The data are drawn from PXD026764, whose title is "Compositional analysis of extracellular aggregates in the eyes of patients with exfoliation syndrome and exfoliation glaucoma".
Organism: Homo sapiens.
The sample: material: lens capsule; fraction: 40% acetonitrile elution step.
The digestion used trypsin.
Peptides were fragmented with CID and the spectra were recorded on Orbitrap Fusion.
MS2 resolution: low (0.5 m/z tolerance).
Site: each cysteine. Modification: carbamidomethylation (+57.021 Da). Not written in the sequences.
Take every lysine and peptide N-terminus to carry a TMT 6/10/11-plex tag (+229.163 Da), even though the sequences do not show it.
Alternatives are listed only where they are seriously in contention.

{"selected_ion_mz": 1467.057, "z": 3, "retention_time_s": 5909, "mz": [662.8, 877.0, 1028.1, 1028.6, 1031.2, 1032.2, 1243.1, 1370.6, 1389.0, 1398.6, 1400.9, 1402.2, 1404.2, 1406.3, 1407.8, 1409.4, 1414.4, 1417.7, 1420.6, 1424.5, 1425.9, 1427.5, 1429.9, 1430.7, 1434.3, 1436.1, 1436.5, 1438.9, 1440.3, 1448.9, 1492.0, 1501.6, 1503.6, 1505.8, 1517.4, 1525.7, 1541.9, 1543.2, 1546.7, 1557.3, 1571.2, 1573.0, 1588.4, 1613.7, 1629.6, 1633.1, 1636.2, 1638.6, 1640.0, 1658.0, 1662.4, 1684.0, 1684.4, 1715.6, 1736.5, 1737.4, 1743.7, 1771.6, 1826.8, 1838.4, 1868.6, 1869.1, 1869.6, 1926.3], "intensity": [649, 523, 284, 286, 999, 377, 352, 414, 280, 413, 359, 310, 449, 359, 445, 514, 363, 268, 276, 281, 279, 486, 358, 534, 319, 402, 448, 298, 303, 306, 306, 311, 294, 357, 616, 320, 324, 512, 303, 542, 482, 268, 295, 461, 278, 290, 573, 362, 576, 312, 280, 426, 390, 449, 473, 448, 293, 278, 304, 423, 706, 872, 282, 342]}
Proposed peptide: GTCNYYAN(+0.98)SYSFWLATVDVSDMFSKPQSETLK with an M+1 precursor
Certainty: speculative
Competing matches: GTCN(+0.98)YYANSYSFWLATVDVSDMFSKPQSETLK with an M+1 precursor (speculative)
Identified fragments for the leading candidate: {"1028.1": "y14++", "1370.6": "y20++", "1389.0": "b22++ or y8", "1424.5": "b10", "1505.8": "b24++", "1684.4": "b25++", "1868.6": "y28++ or y12", "1926.3": "y29++"}